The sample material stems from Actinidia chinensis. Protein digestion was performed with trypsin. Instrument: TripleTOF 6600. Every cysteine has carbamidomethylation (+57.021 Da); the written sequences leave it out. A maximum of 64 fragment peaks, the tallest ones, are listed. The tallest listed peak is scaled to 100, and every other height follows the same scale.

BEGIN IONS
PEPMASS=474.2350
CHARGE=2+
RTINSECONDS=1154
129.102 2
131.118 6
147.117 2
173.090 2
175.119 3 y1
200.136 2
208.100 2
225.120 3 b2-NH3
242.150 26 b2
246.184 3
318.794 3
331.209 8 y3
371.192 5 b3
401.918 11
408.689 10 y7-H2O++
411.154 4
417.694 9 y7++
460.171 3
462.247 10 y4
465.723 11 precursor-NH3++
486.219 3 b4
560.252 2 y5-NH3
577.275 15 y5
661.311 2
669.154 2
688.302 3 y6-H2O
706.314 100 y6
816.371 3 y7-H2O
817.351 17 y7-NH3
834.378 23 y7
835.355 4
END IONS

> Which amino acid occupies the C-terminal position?
That is arginine (R).

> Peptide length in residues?
8 amino acid residues.

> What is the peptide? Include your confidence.
#1 IQEDMGVR (prob. 0.99)